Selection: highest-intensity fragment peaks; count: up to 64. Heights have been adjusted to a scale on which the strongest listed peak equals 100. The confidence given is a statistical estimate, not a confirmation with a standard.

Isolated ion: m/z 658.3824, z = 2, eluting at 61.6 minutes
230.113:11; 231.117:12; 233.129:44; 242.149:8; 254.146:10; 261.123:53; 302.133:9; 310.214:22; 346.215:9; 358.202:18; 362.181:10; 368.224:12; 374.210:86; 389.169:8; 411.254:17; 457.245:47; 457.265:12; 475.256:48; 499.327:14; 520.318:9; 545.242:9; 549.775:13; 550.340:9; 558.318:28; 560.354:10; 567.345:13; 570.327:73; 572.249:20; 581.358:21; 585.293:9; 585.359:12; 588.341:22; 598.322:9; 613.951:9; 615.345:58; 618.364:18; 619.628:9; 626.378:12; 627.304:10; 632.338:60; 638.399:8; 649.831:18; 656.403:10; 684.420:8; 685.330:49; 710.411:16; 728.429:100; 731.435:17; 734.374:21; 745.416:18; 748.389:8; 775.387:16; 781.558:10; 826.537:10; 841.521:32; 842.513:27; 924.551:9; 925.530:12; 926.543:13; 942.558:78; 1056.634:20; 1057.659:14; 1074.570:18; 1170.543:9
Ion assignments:
230.113 y2 +PN
358.202 y3 +K
558.318 y5 +TV
615.345 y6 +G
728.429 y7 +L
841.521 y8 +I
942.558 y9 +T
261.123 b2 +M[Oxidation]L
374.210 b3 +I
475.256 b4 +T
588.341 b5 +I
598.322 y6-NH3
710.411 y7-H2O
924.551 y9-H2O
925.530 y9-NH3
310.214 b3-CH4SO
457.245 b4-H2O
570.327 b5-H2O
233.129 a2
346.215 a3
Leading candidate: M[Oxidation]LITILGTVKPN [very high, 99%]
Modifications: oxidation on M1
Precursor mass error: -6.0 ppm
Bonds covered: 8 of 11
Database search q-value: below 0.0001
Protein match: Galectin-3 (LGALS3, P17931)
Precursor neutral mass: 1314.750 Da
Specificity: one end was not made by the enzyme
Order not fixed by the main ion series: M1-L2, T8-V9, P11-N12

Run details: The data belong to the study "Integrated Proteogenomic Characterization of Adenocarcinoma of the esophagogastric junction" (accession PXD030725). Sample organism: Homo sapiens. Sample conditions: material: esophagogastric junction tissue. The protease here was trypsin. The measurements were made on autoflex.